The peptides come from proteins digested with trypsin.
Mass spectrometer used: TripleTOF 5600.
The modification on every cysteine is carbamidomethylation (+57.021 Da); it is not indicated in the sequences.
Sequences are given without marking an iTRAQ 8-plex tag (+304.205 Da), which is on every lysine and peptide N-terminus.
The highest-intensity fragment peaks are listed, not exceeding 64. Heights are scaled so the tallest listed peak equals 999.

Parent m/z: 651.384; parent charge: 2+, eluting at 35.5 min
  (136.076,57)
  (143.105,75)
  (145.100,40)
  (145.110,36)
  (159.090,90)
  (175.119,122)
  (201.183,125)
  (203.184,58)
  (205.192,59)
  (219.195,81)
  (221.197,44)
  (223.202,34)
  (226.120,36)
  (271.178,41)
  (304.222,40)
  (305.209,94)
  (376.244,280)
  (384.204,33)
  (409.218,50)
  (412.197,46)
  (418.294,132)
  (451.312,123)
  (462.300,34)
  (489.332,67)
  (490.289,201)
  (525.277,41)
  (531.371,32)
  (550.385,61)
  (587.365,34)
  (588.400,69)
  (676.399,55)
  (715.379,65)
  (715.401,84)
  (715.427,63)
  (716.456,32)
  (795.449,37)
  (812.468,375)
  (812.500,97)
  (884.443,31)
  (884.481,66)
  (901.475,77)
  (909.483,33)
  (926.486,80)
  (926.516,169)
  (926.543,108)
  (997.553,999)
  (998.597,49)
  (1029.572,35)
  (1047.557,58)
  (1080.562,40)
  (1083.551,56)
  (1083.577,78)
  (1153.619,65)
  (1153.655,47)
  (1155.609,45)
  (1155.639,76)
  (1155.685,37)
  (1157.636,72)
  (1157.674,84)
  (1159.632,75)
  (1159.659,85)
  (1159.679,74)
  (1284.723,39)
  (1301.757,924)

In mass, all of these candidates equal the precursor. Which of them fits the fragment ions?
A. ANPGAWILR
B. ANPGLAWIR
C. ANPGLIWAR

Answer A: ANPGAWILR. The b and y ions that match come to 9 for A, 6 for B and 6 for C.

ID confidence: 0.99
Ion assignments: b7-NH3+ 997.553, parent+ 1301.757, y7+ 812.468, b1+ 376.244, b2+ 490.289, y8+ 926.516, y1+ 175.119, cleaved tag 305.209, Imm-W 159.090, b5+ 715.401, b6+ 901.475, y6+ 715.427, internal PGAW 412.197, y2-NH3+ 271.178, internal PGAWI 525.277, y7-NH3+ 795.449, internal PGA 226.120, a2+ 462.300, y4+ 587.365, y8-NH3+ 909.483, b6-NH3+ 884.443